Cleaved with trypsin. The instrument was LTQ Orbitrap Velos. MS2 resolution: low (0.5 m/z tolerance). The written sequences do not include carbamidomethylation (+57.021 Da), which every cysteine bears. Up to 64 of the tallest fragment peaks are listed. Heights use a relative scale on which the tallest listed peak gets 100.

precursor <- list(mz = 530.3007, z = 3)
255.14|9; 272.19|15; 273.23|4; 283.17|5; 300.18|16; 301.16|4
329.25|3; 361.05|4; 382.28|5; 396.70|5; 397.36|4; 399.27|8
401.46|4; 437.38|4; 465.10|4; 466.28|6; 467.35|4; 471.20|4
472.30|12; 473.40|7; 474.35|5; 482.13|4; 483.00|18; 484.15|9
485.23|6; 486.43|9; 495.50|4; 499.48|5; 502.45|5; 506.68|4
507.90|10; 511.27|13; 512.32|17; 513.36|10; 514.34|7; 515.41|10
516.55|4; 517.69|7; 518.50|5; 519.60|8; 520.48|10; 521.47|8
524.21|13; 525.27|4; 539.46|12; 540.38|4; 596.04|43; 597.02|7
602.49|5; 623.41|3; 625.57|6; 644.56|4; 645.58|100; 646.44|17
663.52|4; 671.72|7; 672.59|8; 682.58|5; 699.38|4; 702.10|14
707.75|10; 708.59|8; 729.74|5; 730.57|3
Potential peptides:
  WLVILGDVLNHGPR: 0.99
Mods: none
Molecular formula: C74H117N21O18
Calculated mass: 1587.8885 Da
Share of listed intensity explained: 45%
Bonds covered: 9 of 13
Residues the ladder does not order: D7-N10, P13-R14
Peak annotations: 272.19 -> y2, 329.25 -> y3, 466.28 -> y4, 483.00 -> y9++, 539.46 -> y10++, 596.04 -> y11++, 645.58 -> y12++, 702.10 -> y13++, 300.18 -> b2, 512.32 -> b4, 682.58 -> b6, 255.14 -> y2-NH3, 399.27 -> b3 or b7++